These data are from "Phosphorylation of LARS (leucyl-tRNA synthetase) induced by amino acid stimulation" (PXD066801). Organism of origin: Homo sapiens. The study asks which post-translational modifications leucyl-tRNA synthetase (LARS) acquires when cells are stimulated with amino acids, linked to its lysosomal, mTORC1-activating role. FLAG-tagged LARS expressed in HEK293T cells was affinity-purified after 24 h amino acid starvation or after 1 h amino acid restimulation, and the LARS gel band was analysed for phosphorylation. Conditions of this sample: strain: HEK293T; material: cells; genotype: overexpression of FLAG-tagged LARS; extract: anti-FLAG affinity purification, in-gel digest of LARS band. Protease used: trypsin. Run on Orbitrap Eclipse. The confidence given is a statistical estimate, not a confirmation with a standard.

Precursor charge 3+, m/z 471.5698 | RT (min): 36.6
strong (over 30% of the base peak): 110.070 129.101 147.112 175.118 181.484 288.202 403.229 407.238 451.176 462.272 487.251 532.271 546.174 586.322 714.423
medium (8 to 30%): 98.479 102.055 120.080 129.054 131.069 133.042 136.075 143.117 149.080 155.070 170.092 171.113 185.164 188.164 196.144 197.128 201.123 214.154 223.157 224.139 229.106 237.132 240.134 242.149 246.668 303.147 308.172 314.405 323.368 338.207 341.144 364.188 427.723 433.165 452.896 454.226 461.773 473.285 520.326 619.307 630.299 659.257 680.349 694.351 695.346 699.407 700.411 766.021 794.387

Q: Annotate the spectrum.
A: imm(E) at 102.055, imm(H) at 110.070, imm(C(cam)) at 133.042, a2+ at 143.117, b2+ at 171.113, y1+ at 175.118, y2+ at 288.202, b3+ at 308.172, y3+ at 403.229, b4+ at 407.238, b5+ at 520.326, y4+ at 532.271, y5+ at 619.307, b6+ at 680.349, b7+ at 794.387

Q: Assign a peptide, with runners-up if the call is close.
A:
1) AVHVLC(cam)NSEDIR - almost certain